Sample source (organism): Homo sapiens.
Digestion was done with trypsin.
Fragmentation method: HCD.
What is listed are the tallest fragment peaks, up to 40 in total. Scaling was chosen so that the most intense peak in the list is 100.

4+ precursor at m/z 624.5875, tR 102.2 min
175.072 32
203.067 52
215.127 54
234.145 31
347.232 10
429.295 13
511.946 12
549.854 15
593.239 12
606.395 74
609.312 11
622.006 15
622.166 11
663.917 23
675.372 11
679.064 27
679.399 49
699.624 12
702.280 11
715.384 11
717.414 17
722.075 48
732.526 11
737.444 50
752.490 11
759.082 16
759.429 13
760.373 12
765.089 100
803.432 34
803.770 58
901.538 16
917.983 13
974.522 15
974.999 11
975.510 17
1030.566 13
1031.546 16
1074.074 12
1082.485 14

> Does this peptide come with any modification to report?
Modifications to report: none.

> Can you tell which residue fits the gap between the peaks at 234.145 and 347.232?
For a gap of 113.087, the match is leucine or isoleucine (L/I), with residue mass 113.084.

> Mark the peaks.
234.145: y2 +SK, 347.232: y3 +L, 549.854: y10²⁺, 606.395: y11²⁺ +L, 663.917: y12²⁺ +D, 737.444: y13²⁺ +F, 679.064: y17³⁺, 722.075: y18³⁺ +E, 765.089: y19³⁺ +E, 803.432: y20³⁺ +D, 203.067: b2 +SD, 175.072: a2, 679.399: y17³⁺ iso1, 803.770: y20³⁺ iso1

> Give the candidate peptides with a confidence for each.
1) SDEEYRELFDLALRGLQLLSK 0.99

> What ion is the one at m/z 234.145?
m/z 234.145, ion y2, the last 2 residues (SK), charge 1+.

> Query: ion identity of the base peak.
m/z 765.089 represents y19³⁺, namely the last 19 residues (EEYRELFDLALRGLQLLSK), charge 3+.

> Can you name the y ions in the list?
y2, y3, y10, y11, y12, y13, y17, y18, y19 and y20.